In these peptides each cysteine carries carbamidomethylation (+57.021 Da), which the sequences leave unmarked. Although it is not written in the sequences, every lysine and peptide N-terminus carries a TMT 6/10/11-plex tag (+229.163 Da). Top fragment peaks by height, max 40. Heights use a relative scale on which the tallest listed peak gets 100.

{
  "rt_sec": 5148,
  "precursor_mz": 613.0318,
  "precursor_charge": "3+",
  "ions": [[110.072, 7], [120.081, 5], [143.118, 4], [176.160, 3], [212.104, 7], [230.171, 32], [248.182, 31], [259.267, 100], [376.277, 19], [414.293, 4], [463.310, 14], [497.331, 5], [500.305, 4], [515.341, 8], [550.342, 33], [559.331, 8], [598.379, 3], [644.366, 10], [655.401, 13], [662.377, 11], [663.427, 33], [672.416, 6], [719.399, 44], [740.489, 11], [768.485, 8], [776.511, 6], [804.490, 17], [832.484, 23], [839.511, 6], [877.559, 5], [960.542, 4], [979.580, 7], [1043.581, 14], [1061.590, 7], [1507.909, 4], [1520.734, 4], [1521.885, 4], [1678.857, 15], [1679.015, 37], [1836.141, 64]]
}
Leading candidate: ALTM(ox)GIQTILSSK - 0.99
PTMs: oxidation on M4 | Chemical formula: C75[13C]8H147N17[15N]2O24S | Theoretical neutral mass: 1836.0796 Da | Precursor error: -3.3 ppm | Explained intensity: 49% | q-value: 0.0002 | Source protein: Glucosamine-6-phosphate deaminase 1 (nagB, O35000) | Species: Bacillus subtilis | Precursor neutral mass: 1836.074 Da | Stretches of unproven order: A1-L2
Fragment ions: [(376.277, "y1+"), (463.310, "y2+"), (550.342, "y3+"), (663.427, "y4+"), (776.511, "y5+"), (877.559, "y6+"), (414.293, "b2+"), (515.341, "b3+"), (662.377, "b4+"), (719.399, "b5+"), (832.484, "b6+"), (960.542, "b7+"), (1061.590, "b8+"), (497.331, "b3-H2O+"), (598.379, "b4-CH4SO+"), (644.366, "b4-H2O+"), (655.401, "b5-CH4SO+"), (768.485, "b6-CH4SO+"), (1043.581, "b8-H2O+"), (804.490, "a6+"), (230.171, "cleaved tag")]

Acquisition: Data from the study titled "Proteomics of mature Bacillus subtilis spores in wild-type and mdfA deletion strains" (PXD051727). Origin (species): Bacillus subtilis PY79. Sample details: strain: PY79; material: mature spores; extract: high pH reversed-phase peptide fraction; fraction: 8. The enzyme used for digestion was trypsin. Measurements were performed with Orbitrap Fusion as the instrument.